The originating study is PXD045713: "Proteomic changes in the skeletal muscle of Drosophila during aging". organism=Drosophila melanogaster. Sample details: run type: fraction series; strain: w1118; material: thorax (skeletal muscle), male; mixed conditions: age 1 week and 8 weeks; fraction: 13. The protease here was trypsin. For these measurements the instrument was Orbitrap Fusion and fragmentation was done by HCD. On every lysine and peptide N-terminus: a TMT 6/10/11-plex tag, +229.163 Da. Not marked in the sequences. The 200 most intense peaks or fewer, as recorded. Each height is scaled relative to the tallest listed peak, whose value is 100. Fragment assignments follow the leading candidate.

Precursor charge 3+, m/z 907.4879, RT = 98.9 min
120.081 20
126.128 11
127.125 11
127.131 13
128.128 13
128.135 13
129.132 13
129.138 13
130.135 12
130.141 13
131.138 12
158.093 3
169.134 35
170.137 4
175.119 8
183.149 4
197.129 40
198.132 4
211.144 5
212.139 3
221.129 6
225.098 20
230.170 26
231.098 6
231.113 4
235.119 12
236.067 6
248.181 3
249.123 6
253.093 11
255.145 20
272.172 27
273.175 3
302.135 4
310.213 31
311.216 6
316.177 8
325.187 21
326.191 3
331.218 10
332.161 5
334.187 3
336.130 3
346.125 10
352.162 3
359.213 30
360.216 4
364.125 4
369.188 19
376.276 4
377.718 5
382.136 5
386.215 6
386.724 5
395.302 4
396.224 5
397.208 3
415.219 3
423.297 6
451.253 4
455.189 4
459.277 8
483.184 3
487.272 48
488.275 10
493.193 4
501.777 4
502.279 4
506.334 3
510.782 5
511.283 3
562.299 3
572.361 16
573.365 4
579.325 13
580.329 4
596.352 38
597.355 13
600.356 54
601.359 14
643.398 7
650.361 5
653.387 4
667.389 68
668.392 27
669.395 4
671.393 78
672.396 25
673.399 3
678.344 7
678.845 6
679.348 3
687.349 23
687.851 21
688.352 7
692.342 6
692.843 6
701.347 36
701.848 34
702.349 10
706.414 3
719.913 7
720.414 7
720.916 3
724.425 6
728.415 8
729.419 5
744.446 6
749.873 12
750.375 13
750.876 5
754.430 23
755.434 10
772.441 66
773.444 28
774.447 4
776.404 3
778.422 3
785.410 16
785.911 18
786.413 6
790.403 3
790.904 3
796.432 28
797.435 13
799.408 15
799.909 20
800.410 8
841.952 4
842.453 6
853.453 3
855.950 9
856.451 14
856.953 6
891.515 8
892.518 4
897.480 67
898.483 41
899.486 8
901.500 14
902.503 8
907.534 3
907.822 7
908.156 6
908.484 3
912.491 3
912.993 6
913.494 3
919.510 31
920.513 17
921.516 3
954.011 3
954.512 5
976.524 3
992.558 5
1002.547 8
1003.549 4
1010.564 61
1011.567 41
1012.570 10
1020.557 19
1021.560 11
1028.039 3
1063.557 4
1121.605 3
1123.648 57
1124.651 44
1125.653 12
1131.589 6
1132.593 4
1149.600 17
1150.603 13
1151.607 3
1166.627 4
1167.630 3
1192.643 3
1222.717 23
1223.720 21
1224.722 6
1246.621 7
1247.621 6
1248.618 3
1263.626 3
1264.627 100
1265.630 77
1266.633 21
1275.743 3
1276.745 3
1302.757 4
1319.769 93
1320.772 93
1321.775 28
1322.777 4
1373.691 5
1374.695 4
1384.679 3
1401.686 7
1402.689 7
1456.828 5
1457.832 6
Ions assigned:
| m/z | ion |
|---|---|
| 175.119 | y1 |
| 272.172 | y2 |
| 386.215 | y3 |
| 596.352 | y5 |
| 667.389 | y6 |
| 796.432 | y7 |
| 897.480 | y8 |
| 1010.564 | y9 |
| 1123.648 | y10 |
| 1222.717 | y11 |
| 1319.769 | y12 |
| 1456.828 | y13 |
| 359.213 | b1 |
| 487.272 | b2 |
| 600.356 | b3 |
| 671.393 | b4 |
| 772.441 | b5 |
| 919.510 | b6 |
| 1020.557 | b7 |
| 1149.600 | b8 |
| 1264.627 | b9 |
| 1401.686 | b10 |
| 701.347 | b10^2 |
| 749.873 | b11^2 |
| 799.408 | b12^2 |
| 855.950 | b13^2 |
| 912.491 | b14^2 |
| 158.093 | y1-NH3 |
| 255.145 | y2-NH3 |
| 369.188 | y3-NH3 |
| 579.325 | y5-NH3 |
| 650.361 | y6-NH3 |
| 778.422 | y7-H2O |
| 992.558 | y9-H2O |
| 719.913 | y13-H2O^2 |
| 841.952 | y15-H2O^2 |
| 653.387 | b4-H2O |
| 754.430 | b5-H2O |
| 1002.547 | b7-H2O |
| 1131.589 | b8-H2O |
| 1246.621 | b9-H2O |
| 692.342 | b10-H2O^2 |
| 790.403 | b12-H2O^2 |
| 954.011 | b15-H2O^2 |
| 331.218 | a1 |
| 459.277 | a2 |
| 572.361 | a3 |
| 643.398 | a4 |
| 744.446 | a5 |
| 891.515 | a6 |
| 1121.605 | a8 |
| 1373.691 | a10 |
| 169.134 | int(PV-CO) |
| 183.149 | int(PL-CO) |
| 197.129 | int(PV) |
| 211.144 | int(PL) |
| 221.129 | int(TF-CO) |
| 225.098 | int(DH-CO) |
| 231.098 | int(TE) |
| 231.113 | int(TF-H2O) |
| 235.119 | int(HP) |
| 249.123 | int(TF) |
| 253.093 | int(DH) |
| 302.135 | int(TEA) |
| 310.213 | int(PVL) |
| 325.187 | int(PLN) |
| 334.187 | int(HPV) |
| 346.125 | int(TED) |
| 364.125 | int(EDH-H2O) |
| 382.136 | int(EDH) |
| 396.224 | int(APLN) |
| 415.219 | int(LTEA) |
| 423.297 | int(PVLL) |
| 483.184 | int(TEDH) |
| 493.193 | int(FTED) |
| 120.081 | F immonium |
| 230.170 | tag ion |
| 126.128 | reporter |
| 127.125 | reporter |
| 127.131 | reporter |
| 128.128 | reporter |
| 128.135 | reporter |
| 129.132 | reporter |
| 129.138 | reporter |
| 130.135 | reporter |
| 130.141 | reporter |
| 131.138 | reporter |
| 170.137 | int(PV-CO) 13C |
| 198.132 | int(PV) 13C |
| 273.175 | y2 13C |
| 311.216 | int(PVL) 13C |
| 326.191 | int(PLN) 13C |
| 360.216 | b1 13C |
| 488.275 | b2 13C |
| 573.365 | a3 13C |
| 580.329 | y5-NH3 13C |
| 597.355 | y5 13C |
| 601.359 | b3 13C |
| 668.392 | y6 13C |
| 669.395 | y6 13C2 |
| 672.396 | b4 13C |
| 673.399 | b4 13C2 |
| 692.843 | b10-H2O^2 13C |
| 701.848 | b10^2 13C |
| 702.349 | b10^2 13C2 |
| 720.414 | y13-H2O^2 13C |
| 720.916 | y13-H2O^2 13C2 |
| 750.375 | b11^2 13C |
| 750.876 | b11^2 13C2 |
| 755.434 | b5-H2O 13C |
| 773.444 | b5 13C |
| 774.447 | b5 13C2 |
| 790.904 | b12-H2O^2 13C |
| 797.435 | y7 13C |
| 799.909 | b12^2 13C |
| 800.410 | b12^2 13C2 |
| 842.453 | y15-H2O^2 13C |
| 856.451 | b13^2 13C |
| 856.953 | b13^2 13C2 |
| 892.518 | a6 13C |
| 898.483 | y8 13C |
| 899.486 | y8 13C2 |
| 912.993 | b14^2 13C |
| 913.494 | b14^2 13C2 |
| 920.513 | b6 13C |
| 921.516 | b6 13C2 |
| 954.512 | b15-H2O^2 13C |
| 1003.549 | b7-H2O 13C |
| 1011.567 | y9 13C |
| 1012.570 | y9 13C2 |
| 1021.560 | b7 13C |
| 1124.651 | y10 13C |
| 1125.653 | y10 13C2 |
| 1132.593 | b8-H2O 13C |
| 1150.603 | b8 13C |
| 1151.607 | b8 13C2 |
| 1223.720 | y11 13C |
| 1224.722 | y11 13C2 |
| 1247.621 | b9-H2O 13C |
| 1248.618 | b9-H2O 13C2 |
| 1265.630 | b9 13C |
| 1266.633 | b9 13C2 |
| 1320.772 | y12 13C |
| 1321.775 | y12 13C2 |
| 1322.777 | y12 13C3 |
| 1374.695 | a10 13C |
| 1402.689 | b10 13C |
| 1457.832 | y13 13C |
Proposed peptides: {"EQLATFTEDHPVLLTEAPLNPR": 0.99}
PTMs: only the fixed ones
Molecular formula: C119[13C]4H195N30[15N]O38
Error: +1.3 ppm
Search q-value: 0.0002
Protein's organism: Drosophila melanogaster
Neutral mass: 2719.442 Da
Order taken from the database: P18-L19